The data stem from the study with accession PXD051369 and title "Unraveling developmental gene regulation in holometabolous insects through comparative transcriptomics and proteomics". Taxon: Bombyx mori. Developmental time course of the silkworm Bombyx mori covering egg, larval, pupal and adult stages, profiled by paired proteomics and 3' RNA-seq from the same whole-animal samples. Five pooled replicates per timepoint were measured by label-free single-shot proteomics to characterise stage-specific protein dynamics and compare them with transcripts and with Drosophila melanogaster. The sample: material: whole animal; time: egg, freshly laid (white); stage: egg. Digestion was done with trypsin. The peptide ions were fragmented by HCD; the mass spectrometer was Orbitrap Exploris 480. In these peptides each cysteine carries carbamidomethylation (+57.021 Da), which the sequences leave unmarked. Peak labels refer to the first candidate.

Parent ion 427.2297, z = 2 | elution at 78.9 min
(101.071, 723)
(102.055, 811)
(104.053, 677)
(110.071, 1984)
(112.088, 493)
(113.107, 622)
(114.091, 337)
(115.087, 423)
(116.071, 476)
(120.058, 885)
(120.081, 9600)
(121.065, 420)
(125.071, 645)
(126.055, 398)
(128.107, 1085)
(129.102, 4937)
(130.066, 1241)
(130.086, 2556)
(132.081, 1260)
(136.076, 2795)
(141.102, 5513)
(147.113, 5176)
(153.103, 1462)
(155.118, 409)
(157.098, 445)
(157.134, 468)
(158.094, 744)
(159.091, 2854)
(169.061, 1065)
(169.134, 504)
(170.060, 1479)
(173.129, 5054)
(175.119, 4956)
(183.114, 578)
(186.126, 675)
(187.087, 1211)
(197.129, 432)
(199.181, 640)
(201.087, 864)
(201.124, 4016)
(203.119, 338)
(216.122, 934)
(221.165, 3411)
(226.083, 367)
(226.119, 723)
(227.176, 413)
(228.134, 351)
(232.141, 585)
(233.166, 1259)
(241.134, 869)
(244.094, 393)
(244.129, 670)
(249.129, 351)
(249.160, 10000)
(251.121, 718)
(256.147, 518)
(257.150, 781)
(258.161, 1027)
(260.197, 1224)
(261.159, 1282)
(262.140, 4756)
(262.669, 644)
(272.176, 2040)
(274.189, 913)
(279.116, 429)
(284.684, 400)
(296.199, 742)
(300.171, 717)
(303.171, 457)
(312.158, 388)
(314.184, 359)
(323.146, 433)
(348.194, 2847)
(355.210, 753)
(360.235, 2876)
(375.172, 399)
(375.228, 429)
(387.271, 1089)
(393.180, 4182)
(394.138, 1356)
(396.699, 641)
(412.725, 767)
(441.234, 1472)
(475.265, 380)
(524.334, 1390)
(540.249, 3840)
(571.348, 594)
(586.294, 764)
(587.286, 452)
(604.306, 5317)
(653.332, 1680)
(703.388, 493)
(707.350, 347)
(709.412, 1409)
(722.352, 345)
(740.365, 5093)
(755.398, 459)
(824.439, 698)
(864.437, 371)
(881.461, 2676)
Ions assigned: 104.053 [Imm-M], 120.081 [Imm-F], 129.102 [y1-H2O], 130.086 [y1-NH3], 147.113 [y1], 173.129 [a2], 183.114 [b2-H2O], 201.124 [b2], 244.129 [y2-H2O], 262.140 [y2], 296.199 [b3-H2O], 348.194 [SLF internal], 375.172 [y3-H2O], 393.180 [y3], 540.249 [y4], 653.332 [y5], 707.350 [b6], 722.352 [y6-H2O], 740.365 [y6]
Candidates:
* ISLFMDK	secure, 99%
Modified residues: none; Formula: C39H64N8O11S; Error: +3.9 ppm; Bonds covered: 6 of 6; Protein: Ku domain-containing protein (A0A8R2M6E9); Position in protein: 553-559; Species: Bombyx mori